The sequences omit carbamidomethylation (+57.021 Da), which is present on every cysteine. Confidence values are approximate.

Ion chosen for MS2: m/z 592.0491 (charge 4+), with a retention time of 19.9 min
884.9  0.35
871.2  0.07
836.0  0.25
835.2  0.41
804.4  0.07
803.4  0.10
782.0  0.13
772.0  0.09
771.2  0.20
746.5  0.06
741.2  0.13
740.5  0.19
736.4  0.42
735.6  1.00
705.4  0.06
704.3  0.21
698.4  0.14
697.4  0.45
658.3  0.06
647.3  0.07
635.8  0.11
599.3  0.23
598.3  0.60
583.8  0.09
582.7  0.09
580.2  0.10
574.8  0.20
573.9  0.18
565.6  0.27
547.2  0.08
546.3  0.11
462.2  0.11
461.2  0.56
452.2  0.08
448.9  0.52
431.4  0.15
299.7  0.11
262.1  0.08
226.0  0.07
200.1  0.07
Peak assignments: y(2) +DK (262.1), y(4) +AQ (461.2), y(5) +H (598.3), y(5)(2+) (299.7), y(6) +V (697.4), y(8)(2+) +AQ (448.9), y(14)(2+) (746.5), y(15)(2+) +A (782.0), y(17)(3+) +GV (573.9), b(4) (546.3), b(5) +T (647.3), b(6) +G (704.3), b(7) +V (803.4), b(10)(2+) +AVR (565.6), b(14)(2+) (735.6), b(15)(2+) +A (771.2), b(16)(2+) +Q (835.2), b(17)(2+) +V (884.9), b(18)(3+) +H (635.8), b(21)(3+) +AQD (740.5), y(5)-H2O (580.2), y(4) isotope (462.2), y(5) isotope (599.3), y(6) isotope (698.4), b(6) isotope (705.4)
Likeliest peptide: RMEETGVAVRPGADAQVHAQDK (99%)
Mods: none
Calculated mass: 2364.1604 Da
Precursor mass error: +2.9 ppm
Backbone bonds with an ion: 13 of 21
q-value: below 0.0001
Protein: N5-carboxyaminoimidazole ribonucleotide synthase (purK, A0A9X5LV30)
Species: Cutibacterium granulosum

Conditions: In terms of species, the sample is from Cutibacterium granulosum DSM 20700. The protein sample was treated with trypsin for digestion. MS2 spectra: CID, acquired on Orbitrap Fusion Lumos. Expect fragment mass errors of up to 0.5 m/z.